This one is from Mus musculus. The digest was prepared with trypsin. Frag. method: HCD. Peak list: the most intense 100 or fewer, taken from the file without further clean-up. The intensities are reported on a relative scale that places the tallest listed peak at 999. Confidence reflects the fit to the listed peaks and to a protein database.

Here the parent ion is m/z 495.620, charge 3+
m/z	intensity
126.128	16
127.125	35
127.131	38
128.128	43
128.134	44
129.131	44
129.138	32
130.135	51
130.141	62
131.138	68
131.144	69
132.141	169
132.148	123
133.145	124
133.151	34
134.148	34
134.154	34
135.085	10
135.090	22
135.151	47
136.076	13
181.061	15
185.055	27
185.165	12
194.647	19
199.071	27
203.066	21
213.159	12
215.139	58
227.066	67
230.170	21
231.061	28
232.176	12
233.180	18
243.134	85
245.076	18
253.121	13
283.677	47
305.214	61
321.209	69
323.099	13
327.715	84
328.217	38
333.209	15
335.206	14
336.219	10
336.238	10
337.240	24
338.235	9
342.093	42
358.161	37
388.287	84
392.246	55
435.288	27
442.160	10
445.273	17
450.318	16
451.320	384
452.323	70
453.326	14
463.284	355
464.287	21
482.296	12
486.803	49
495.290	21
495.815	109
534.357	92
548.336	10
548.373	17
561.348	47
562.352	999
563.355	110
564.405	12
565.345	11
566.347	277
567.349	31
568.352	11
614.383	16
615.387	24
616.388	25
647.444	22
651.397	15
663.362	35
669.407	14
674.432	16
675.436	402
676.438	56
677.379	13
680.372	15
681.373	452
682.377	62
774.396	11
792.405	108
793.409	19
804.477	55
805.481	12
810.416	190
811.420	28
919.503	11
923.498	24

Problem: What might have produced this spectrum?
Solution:
  [+304.2071]-SAVLEDDK[+304.2071]: very high

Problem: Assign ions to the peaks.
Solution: b3 = 562.352, y3 = 681.373, b4 = 675.436, y1 = 451.320, b2 = 463.284, y2 = 566.347, y4 = 810.416, tag reporter = 132.141, tag reporter = 133.145, tag reporter = 132.148, b3 isotope = 563.355, y4-H2O = 792.405, a3 = 534.357, internal LE = 243.134, y1 isotope = 452.323, tag reporter = 131.144, tag reporter = 131.138, internal ED-H2O = 227.066, tag reporter = 130.141, y3 isotope = 682.377, whole tag = 305.214, internal LE-CO = 215.139, b4 isotope = 676.438, b5 = 804.477, b1 = 392.246, tag reporter = 130.135, y2++ = 283.677, tag reporter = 135.151, tag reporter = 129.131, tag reporter = 128.134, tag reporter = 128.128, tag reporter = 127.131, internal LED = 358.161, y3-H2O = 663.362, tag reporter = 127.125, tag reporter = 133.151, tag reporter = 134.154, tag reporter = 134.148, tag reporter = 129.138, y2 isotope = 567.349, y4 isotope = 811.420, internal DD = 231.061, a2 = 435.288, y5 = 923.498, a4 = 647.444, b2 isotope = 464.287, internal DD-CO = 203.066, y4-H2O isotope = 793.409, internal ED = 245.076, b2-H2O = 445.273, tag reporter = 126.128, y1 2nd isotope = 453.326, b5 isotope = 805.481, internal VL-CO = 185.165, internal VL = 213.159, y2 2nd isotope = 568.352, b6 = 919.503, y2-H2O = 548.336

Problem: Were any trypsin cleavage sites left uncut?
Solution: Count: 0.